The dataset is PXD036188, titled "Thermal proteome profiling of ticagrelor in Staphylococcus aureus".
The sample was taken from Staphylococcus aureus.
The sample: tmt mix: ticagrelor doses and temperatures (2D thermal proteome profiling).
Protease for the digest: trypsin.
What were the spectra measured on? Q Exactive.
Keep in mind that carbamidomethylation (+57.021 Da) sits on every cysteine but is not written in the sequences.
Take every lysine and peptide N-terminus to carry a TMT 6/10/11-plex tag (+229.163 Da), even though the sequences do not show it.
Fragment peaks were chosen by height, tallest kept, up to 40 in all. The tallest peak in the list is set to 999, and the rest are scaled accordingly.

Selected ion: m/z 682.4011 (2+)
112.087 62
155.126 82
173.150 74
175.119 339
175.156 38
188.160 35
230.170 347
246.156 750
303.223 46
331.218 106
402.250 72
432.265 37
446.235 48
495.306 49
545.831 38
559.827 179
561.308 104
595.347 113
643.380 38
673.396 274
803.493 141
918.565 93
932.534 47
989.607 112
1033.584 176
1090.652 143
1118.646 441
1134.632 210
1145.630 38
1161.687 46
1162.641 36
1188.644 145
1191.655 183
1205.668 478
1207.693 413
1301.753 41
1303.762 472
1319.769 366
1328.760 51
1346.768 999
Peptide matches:
1. TTEKAEAR	99%
Modified residues: only the fixed ones
Chemical formula: C52[13C]8H104N14[15N]2O19
Error: +0.3 ppm
Intensity explained: 49%
Bonds covered: 7 of 7
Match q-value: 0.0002
Protein: Small ribosomal subunit protein bS20 (rpsT, Q99TR3)
Order not shown by the fragments: none
Peak annotations: y_1 at 175.12, y_2 at 246.16, y_4 at 446.24, y_5 at 803.49, y_5++ at 402.25, y_6 at 932.53, y_7 at 1033.58, b_1 at 331.22, b_2 at 432.27, b_3 at 561.31, b_4 at 918.57, b_5 at 989.61, b_5++ at 495.31, b_6 at 1118.65, b_6++ at 559.83, b_7++ at 595.35, a_1 at 303.22, a_6 at 1090.65, p-H2O++ at 673.40, imm. R-NH3 at 112.09, intact tag at 230.17